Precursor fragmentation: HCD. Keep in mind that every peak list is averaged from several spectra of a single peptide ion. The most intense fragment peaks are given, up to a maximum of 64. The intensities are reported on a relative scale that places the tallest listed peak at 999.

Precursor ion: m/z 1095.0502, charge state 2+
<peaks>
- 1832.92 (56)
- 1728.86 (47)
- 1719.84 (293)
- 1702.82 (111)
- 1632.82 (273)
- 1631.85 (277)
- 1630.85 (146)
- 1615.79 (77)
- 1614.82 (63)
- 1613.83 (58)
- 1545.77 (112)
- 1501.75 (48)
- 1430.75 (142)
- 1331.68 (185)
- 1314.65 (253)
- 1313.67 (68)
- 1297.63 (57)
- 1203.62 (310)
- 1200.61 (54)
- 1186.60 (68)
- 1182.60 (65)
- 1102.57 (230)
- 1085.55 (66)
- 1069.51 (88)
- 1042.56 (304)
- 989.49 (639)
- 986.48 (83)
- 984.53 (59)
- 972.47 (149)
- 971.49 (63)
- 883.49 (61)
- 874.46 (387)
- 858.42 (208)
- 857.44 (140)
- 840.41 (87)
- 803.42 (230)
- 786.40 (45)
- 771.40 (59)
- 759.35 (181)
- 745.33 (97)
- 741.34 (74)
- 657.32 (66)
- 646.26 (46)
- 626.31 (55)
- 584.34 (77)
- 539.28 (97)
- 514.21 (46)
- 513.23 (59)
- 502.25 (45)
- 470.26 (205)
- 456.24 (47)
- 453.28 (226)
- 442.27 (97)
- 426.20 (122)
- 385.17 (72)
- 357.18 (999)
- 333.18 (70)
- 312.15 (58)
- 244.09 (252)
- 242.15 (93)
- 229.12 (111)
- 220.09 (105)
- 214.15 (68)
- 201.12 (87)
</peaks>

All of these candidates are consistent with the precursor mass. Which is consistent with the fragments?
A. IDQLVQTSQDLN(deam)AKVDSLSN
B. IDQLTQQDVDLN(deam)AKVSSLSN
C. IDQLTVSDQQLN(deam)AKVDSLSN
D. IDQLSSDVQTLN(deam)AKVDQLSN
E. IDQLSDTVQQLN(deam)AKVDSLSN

It is D, IDQLSSDVQTLN(deam)AKVDQLSN.

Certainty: very strong
Peak annotations:
m/z 357.18: b3
m/z 989.49: y9
m/z 874.46: y8
m/z 1203.62: y11
m/z 1719.84: y16
m/z 1632.82: y15
m/z 1314.65: y12-NH3
m/z 244.09: DQ internal
m/z 803.42: y7
m/z 1102.57: y10
m/z 858.42: b8
m/z 470.26: b4
m/z 1331.68: y12
m/z 759.35: b7
m/z 972.47: y9-NH3
m/z 1430.75: y13
m/z 857.44: y8-NH3
m/z 1545.77: y14
m/z 1702.82: y16-NH3
m/z 229.12: b2
m/z 220.09: y2
m/z 442.27: a4
m/z 539.28: b5-H2O
m/z 242.15: QL internal
m/z 1069.51: b10-H2O
m/z 201.12: a2
m/z 840.41: b8-H2O
m/z 986.48: b9
m/z 1615.79: y15-NH3
m/z 741.34: b7-H2O
m/z 333.18: y3
m/z 1186.60: y11-NH3
m/z 1313.67: y12-H2O
m/z 214.15: QL-CO internal
m/z 657.32: y6-H2O
m/z 1085.55: y10-NH3
m/z 1182.60: b11-H2O
m/z 1614.82: b15 M+1
m/z 1613.83: b15
m/z 1297.63: b12-H2O
m/z 1832.92: y17
m/z 626.31: b6-H2O
m/z 1200.61: b11
m/z 1728.86: b16
m/z 456.24: VDQL internal
m/z 786.40: y7-NH3